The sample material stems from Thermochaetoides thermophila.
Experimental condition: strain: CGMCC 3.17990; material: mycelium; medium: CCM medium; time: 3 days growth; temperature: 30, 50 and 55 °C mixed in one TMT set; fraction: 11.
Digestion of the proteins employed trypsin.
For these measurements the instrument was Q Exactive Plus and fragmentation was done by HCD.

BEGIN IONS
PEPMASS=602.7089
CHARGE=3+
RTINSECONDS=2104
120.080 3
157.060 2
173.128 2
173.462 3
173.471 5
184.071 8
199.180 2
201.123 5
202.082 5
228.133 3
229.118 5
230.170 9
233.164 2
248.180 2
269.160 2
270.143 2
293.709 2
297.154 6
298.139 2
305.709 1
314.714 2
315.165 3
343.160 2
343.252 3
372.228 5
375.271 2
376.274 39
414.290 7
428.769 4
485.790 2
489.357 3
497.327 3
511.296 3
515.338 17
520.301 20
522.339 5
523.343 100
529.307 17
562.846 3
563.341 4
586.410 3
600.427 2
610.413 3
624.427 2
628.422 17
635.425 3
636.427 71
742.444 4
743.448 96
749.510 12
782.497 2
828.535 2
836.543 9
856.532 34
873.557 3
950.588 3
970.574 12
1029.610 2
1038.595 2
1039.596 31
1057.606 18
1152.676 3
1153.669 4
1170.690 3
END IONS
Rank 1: [TMT6plex]-LATIDLNSLLFK[TMT6plex]
Estimated probability: 0.99
Mods: a TMT 6/10/11-plex tag on the N-terminus and a TMT 6/10/11-plex tag on K12; Molecular formula: C79[13C]8H146N16[15N]2O22; Error: -1.1 ppm; Share of listed intensity explained: 83%; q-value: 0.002; Order not shown by the fragments: none
Identified fragments: 120.08 (immonium F); 173.13 (internal SL-28); 184.07 (internal NS-18); 201.12 (internal SL); 202.08 (internal NS); 228.13 (internal LN); 229.12 (internal ID); 230.17 (intact tag); 297.15 (internal LNS-18); 315.17 (internal LNS); 343.16 (internal DLN); 343.25 (b1); 376.27 (y1); 414.29 (b2); 497.33 (b3-18); 515.34 (b3); 523.34 (y2); 600.43 (a4); 610.41 (b4-18); 628.42 (b4); 636.43 (y3); 743.45 (b5); 749.51 (y4); 828.54 (a6); 836.54 (y5); 856.53 (b6); 950.59 (y6); 970.57 (b7); 1029.61 (a8); 1039.60 (b8-18); 1057.61 (b8); 1152.68 (b9-18); 1153.67 (b9-17); 1170.69 (b9)